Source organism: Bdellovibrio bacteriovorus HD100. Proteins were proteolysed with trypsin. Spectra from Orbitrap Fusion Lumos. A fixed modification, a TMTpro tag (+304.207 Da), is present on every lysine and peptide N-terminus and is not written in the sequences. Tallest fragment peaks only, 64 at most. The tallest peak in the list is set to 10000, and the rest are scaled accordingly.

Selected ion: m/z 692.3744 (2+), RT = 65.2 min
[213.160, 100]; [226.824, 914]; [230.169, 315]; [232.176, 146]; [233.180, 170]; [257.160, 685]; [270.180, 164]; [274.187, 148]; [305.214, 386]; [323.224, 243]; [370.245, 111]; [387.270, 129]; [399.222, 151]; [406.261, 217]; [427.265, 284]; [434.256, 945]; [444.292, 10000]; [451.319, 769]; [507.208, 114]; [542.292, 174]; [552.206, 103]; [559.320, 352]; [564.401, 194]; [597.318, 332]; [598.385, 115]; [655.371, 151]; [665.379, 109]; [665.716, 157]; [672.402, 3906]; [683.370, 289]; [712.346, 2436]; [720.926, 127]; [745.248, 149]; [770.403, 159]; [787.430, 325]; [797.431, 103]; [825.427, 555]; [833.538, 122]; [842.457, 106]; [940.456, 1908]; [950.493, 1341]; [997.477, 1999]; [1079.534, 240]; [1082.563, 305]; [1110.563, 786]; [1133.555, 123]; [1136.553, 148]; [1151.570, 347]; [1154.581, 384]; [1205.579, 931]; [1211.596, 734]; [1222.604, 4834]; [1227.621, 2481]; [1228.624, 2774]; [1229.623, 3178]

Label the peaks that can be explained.
213.160: internal-LV
257.160: y(2)-NH3
270.180: internal-GLV
274.187: y(2)
305.214: whole tag
370.245: y(3)-NH3
387.270: y(3)
399.222: internal-IDGL
406.261: a(1)
427.265: y(4)-NH3
434.256: b(1)
444.292: y(4)
507.208: internal-YDID
542.292: y(5)-NH3
559.320: y(5)
597.318: b(2)
655.371: y(6)-NH3
672.402: y(6)
683.370: precursor-H2O++
712.346: b(3)
770.403: y(7)-NH3
787.430: y(7)
797.431: a(4)
825.427: b(4)
940.456: b(5)
950.493: y(8)
997.477: b(6)
1082.563: a(7)
1110.563: b(7)

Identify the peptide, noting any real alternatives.
EYDIDGLVR
Est. probability: 0.99

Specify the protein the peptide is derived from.
Ribonuclease R (vacB, Q6MQN7), residues 577 to 585.

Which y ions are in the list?
y2, y3, y4, y5, y6, y7 and y8.

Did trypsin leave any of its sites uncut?
Count: 0.

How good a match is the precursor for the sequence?
The theoretical value, m/z 692.3756, yields a relative error of -1.7 ppm.